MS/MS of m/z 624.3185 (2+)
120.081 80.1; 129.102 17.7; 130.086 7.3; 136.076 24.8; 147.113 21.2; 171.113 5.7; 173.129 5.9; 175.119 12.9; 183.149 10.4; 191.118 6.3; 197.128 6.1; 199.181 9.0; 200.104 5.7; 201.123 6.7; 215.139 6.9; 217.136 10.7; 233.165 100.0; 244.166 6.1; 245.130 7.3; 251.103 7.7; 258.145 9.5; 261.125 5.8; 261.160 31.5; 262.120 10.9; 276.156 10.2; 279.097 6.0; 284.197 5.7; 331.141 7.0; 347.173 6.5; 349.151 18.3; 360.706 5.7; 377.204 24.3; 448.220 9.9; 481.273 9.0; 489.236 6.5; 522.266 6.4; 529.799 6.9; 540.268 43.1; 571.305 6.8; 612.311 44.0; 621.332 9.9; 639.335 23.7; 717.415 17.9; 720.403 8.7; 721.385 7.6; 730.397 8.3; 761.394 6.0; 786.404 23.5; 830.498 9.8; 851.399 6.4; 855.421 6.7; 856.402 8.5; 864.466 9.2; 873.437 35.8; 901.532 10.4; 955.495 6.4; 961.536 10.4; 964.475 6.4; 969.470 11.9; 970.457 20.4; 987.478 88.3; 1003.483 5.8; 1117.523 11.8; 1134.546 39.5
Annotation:
- immonium F, 120.081
- y1-H2O, 129.102
- y1-NH3, 130.086
- immonium Y, 136.076
- y1, 147.113
- a2, 233.165
- y2-H2O, 258.145
- b2, 261.160
- internal-FN, 262.120
- y2, 276.156
- internal-FNS-H2O, 331.141
- internal-FNS, 349.151
- y3, 377.204
- internal-NSFV, 448.220
- y4, 540.268
- y5, 639.335
- y6, 786.404
- y7-H2O, 855.421
- y7-NH3, 856.402
- y7, 873.437
- y8-H2O, 969.470
- y8-NH3, 970.457
- y8, 987.478
- y9-NH3, 1117.523
- y9, 1134.546
Candidate: IFNSFVYTEK (confident, 99%)
Formula: C60H86N12O17 | Error: -0.8 ppm | Explained intensity: 67% | Backbone bonds with an ion: 9 of 9 | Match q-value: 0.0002 | Protein's organism: Homo sapiens | Order taken from the database: none

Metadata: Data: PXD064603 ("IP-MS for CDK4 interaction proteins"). Derived from Homo sapiens. The sample: strain: HEK-293T; material: cells; genotype: Flag-CDK4 overexpression; treatment: anti-Flag immunoprecipitation; time: 48 h after transfection; extract: Flag M2-agarose pull-down, SDS-PAGE. Digest: trypsin. Acquisition details: instrument Orbitrap Fusion Lumos, fragmentation HCD.